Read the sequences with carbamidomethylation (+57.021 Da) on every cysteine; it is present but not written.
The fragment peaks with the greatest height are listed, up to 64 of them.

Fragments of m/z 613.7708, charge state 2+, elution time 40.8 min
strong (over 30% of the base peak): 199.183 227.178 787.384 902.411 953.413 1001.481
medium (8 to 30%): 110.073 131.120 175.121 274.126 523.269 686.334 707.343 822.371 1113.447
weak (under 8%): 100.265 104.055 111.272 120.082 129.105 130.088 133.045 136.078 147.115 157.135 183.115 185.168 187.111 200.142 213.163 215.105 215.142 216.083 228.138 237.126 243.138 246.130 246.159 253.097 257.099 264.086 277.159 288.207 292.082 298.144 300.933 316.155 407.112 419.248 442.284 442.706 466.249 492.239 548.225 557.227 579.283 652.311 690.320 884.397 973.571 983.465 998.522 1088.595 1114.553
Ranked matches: {"ICMDQCMIR": 0.99}
Mods: only the fixed ones
Elemental formula: C47H83N15O15S4
Intensity explained: 21%
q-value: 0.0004
Order not fixed by the main ion series: none
Annotation: 175.121 y1, 288.207 y2, 419.248 y3, 579.283 y4, 707.343 y5, 822.371 y6, 953.413 y7, 1113.447 y8, 557.227 y8++, 274.126 b2, 690.320 y5-NH3, 548.225 y8-H2O++, 246.130 a2, 104.055 M immonium, 133.045 C(cam) immonium
Likely interfering peptide: IIVDTYGGYAR, charge 2, m/z 614.33; its peaks: 227.178 b2, 246.159 y2, 466.249 y4, 523.269 y5, 686.334 y6, 787.384 y7, 902.411 y8, 1001.481 y9

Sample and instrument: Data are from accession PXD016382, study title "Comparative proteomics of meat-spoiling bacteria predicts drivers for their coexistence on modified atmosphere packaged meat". The sample: material: bacterial cells; medium: meat simulation medium; time: exponential growth phase. The sample was digested using trypsin. Instrument and fragmentation method: Q Exactive HF-X, HCD.